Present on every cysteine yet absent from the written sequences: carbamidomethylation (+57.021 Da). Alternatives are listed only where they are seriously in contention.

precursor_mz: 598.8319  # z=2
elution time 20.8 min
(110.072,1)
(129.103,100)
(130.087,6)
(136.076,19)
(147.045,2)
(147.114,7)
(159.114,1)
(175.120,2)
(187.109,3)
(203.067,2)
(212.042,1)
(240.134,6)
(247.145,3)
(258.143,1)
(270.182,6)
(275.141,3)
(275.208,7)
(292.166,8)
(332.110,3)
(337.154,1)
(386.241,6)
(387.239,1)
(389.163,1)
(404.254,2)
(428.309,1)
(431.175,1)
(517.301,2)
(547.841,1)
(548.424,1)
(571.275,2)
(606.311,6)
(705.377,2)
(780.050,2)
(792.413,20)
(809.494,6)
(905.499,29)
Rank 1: YKLSVSDEKK
Estimated confidence: 99%
Also possible: -
Calculated mass: 1195.6449 Da
Mass error: +3.7 ppm
Matched intensity: 86%
Source protein: Large ribosomal subunit protein bL34 (rpmH, A0AA87NTG4)
Order not shown by the fragments: S6-D7
Assignments:
- y1, 147.114
- y2, 275.208
- y3, 404.254
- y5, 606.311
- y6, 705.377
- y7, 792.413
- y8, 905.499
- y9++, 517.301
- b2, 292.166
- y1-H2O, 129.103
- y1-NH3, 130.087
- y3-H2O, 386.241
- b2-NH3, 275.141
- b3-H2O, 387.239
- int SV-CO, 159.114
- int SV, 187.109
- int SD, 203.067
- int SDE, 332.110
- imm Y, 136.076

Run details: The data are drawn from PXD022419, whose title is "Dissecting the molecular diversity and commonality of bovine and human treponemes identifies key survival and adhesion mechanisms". Experimental condition: organism: Treponema sp. T19; material: cell pellet. Cleavage enzyme: trypsin. MS/MS acquired on Q Exactive.